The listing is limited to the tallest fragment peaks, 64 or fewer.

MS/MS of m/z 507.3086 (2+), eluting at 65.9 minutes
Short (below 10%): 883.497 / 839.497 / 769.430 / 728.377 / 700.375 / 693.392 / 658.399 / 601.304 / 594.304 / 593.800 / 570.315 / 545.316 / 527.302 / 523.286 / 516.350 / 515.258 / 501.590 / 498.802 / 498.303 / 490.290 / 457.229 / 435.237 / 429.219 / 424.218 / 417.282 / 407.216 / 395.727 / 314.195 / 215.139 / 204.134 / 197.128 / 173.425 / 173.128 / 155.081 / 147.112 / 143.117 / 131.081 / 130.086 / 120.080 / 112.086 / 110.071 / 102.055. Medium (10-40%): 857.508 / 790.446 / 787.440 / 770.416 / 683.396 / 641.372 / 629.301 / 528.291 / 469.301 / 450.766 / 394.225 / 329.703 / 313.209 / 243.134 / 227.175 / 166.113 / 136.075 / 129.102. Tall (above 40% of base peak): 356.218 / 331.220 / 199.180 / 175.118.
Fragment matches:
- imm E, 102.06
- imm R-NH3, 112.09
- y1+, 175.12
- a2+, 199.18
- internal-LE-CO, 215.14
- b2+, 227.18
- internal-LE, 243.13
- y2-H2O+, 313.21
- y2-NH3+, 314.20
- y5++, 329.70
- y2+, 331.22
- b3+, 356.22
- y6++, 394.23
- y3-NH3+, 429.22
- y7++, 450.77
- internal-EIVD, 457.23
- b4+, 469.30
- precursor-H2O++, 498.30
- precursor-H2O++ M+1, 498.80
- y4-H2O+, 527.30
- y4-NH3+, 528.29
- y4+, 545.32
- y5-NH3+, 641.37
- y5+, 658.40
- b6+, 683.40
- y6-H2O+, 769.43
- y6-NH3+, 770.42
- y6+, 787.44
- b7+, 839.50
- y7-NH3+, 883.50
Peptide matches:
#1 LLEIVDRR (99%)
PTMs: none
Formula: C44H80N14O13
Intensity explained: 68%
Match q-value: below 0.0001
Order not shown by the fragments: V5-D6
Probable second peptide in the scan: RAGTENVPGIVGYGK/3 at m/z 506.61, with y1+ 147.11, y2+ 204.13, y4+ 424.22, b5+ 515.26, y5+ 523.29, b6+ 629.30, y7+ 693.39, y8+ 790.45

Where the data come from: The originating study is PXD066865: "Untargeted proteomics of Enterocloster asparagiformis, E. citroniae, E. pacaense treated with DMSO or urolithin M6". Study of urolithin metabolism by gut Enterocloster species. Cultures of E. asparagiformis, E. citroniae and E. pacaense were treated with urolithin M6 or DMSO vehicle, and untargeted proteomics was used to find proteins induced by the urolithin, leading to a 10-hydroxy urolithin dehydroxylase operon (uxd). Recorded for this sample: material: cell lysate; treatment: vehicle (DMSO); time: 4 h. The proteins were cleaved with trypsin. Instrument = Orbitrap Fusion.